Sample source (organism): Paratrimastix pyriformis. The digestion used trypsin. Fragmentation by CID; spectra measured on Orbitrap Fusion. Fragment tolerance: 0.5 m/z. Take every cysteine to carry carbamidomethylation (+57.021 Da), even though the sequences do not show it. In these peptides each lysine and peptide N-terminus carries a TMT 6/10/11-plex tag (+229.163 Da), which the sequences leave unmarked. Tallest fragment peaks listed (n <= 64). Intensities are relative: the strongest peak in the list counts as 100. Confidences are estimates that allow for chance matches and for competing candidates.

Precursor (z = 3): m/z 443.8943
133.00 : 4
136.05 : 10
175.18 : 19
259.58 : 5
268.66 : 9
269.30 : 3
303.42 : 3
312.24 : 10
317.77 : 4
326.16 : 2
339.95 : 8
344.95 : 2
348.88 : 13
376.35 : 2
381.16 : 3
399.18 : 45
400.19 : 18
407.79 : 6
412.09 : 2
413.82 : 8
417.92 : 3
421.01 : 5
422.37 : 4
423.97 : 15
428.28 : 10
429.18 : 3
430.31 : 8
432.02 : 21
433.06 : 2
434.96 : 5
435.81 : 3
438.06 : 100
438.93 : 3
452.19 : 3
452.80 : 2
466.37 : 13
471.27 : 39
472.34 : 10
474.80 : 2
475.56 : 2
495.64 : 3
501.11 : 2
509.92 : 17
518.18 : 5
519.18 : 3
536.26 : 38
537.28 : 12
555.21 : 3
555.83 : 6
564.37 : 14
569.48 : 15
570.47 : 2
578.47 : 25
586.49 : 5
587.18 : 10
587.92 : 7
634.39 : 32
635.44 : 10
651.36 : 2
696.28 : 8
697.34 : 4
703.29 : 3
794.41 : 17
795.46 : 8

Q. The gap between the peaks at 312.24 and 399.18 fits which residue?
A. The residue matching the gap of 86.94 is serine (S), residue mass 87.03.

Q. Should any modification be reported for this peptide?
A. No, there is none to report.

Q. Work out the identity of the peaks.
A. [(175.18, "y1"), (312.24, "y2"), (399.18, "y3"), (536.26, "y4"), (268.66, "y4 2+"), (696.28, "y5"), (348.88, "y5 2+"), (430.31, "y6 2+"), (471.27, "b3"), (634.39, "b4"), (317.77, "b4 2+"), (794.41, "b5"), (466.37, "b6 2+"), (509.92, "b7 2+"), (578.47, "b8 2+"), (381.16, "y3-H2O"), (569.48, "b8-H2O 2+"), (438.06, "p-H2O 3+"), (136.05, "imm. Y"), (472.34, "b3 isotope"), (537.28, "y4 isotope"), (635.44, "b4 isotope"), (697.34, "y5 isotope"), (795.46, "b5 isotope")]

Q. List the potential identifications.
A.
#1 GLAYCHSHR [99%]

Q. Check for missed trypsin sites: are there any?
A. No site was missed.